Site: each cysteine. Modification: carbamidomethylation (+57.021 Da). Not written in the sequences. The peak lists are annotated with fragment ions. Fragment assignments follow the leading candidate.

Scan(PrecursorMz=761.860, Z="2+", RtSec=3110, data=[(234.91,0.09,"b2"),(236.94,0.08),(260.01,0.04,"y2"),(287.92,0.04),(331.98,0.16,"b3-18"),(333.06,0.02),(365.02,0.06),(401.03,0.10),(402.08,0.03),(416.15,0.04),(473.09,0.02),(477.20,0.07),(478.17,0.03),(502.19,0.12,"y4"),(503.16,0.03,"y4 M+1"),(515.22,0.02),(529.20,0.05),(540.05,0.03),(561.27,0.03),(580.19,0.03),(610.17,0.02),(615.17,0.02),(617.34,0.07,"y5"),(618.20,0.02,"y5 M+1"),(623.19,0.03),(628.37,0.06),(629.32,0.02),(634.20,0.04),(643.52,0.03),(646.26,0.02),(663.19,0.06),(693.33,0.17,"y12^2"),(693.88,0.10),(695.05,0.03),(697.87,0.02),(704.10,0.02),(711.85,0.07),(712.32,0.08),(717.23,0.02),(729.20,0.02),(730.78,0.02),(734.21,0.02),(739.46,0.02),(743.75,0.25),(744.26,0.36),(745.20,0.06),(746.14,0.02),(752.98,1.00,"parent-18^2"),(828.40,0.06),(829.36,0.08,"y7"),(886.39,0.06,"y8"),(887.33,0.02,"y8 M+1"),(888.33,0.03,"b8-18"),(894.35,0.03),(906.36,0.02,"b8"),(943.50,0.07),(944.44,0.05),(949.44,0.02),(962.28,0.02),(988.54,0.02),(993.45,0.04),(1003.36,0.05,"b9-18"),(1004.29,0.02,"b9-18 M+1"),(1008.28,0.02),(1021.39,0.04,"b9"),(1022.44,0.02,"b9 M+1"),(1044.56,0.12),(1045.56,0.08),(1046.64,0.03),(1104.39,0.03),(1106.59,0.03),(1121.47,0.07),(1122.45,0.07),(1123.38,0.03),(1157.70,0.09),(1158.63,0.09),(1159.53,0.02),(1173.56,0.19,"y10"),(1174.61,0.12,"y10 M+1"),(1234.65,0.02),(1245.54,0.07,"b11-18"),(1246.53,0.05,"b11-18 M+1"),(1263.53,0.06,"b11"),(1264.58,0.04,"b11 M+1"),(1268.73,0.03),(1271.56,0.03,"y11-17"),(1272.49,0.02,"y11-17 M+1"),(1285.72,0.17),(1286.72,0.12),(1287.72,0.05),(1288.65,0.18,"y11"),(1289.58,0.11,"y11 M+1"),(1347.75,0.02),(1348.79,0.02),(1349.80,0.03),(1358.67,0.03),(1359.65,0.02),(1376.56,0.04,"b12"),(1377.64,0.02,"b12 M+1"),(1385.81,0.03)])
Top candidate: HPDWTGPDDLEIK (very high)
Formula: C68H99N17O23; Calculated mass: 1521.7100 Da; Bonds covered: 9 of 12; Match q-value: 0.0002; Precursor neutral mass: 1521.705 Da; Residues whose order the peaks leave open: W4-T5, P7-D8, L10-E11

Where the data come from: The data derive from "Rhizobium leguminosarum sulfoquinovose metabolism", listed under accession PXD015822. The origin of the sample is Rhizobium cf. leguminosarum. Enzyme used for proteolysis: trypsin. The fragmentation method was CID, and the measurements were made on LTQ Orbitrap Elite. Fragments were measured at unit resolution, so match them within 0.5 m/z.